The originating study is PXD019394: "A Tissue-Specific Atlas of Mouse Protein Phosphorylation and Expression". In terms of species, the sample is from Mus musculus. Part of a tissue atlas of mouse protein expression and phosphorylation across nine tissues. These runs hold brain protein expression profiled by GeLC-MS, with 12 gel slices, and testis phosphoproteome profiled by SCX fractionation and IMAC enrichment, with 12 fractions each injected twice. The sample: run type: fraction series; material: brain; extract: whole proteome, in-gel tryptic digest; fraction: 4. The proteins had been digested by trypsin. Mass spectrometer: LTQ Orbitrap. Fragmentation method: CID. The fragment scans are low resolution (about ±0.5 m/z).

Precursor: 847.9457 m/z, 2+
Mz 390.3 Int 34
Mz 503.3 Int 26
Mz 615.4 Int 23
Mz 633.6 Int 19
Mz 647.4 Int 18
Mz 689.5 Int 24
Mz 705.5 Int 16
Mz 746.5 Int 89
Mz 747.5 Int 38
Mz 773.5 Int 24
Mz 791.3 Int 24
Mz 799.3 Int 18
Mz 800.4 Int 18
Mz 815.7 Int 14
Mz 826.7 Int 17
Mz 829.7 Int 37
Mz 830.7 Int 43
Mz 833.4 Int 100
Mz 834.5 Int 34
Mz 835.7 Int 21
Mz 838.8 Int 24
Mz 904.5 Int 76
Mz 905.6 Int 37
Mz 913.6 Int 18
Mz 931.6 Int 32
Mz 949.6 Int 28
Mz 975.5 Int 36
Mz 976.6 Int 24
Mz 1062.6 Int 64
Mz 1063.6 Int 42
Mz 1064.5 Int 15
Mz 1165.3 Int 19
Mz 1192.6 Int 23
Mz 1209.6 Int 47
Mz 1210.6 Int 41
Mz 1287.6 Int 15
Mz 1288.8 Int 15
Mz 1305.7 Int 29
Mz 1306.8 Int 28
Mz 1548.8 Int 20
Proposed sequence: LTSALFSAASGWLGWK (0.99)
PTMs: none; Calculated monoisotopic mass: 1693.8828 Da; Matched intensity: 76%; Bonds covered: 10 of 15; From protein: Rab3 GTPase-activating protein non-catalytic subunit (Rab3gap2, Q8BMG7); Location: 336-351; Protein's organism: Mus musculus; Residues whose order the peaks leave open: L1-L5, G14-W15
Assigned peaks: 390.3 (y3); 503.3 (y4); 615.4 (b6-H2O); 633.6 (b6); 689.5 (y5); 746.5 (y6); 747.5 (y6 M+1); 773.5 (b8-H2O); 791.3 (b8); 833.4 (y7); 834.5 (y7 M+1); 838.8 (precursor-H2O^2); 904.5 (y8); 905.6 (y8 M+1); 949.6 (b10); 975.5 (y9); 976.6 (y9 M+1); 1062.6 (y10); 1063.6 (y10 M+1); 1192.6 (b12); 1209.6 (y11); 1210.6 (y11 M+1); 1287.6 (b13-H2O); 1305.7 (b13); 1306.8 (b13 M+1); 1548.8 (b15)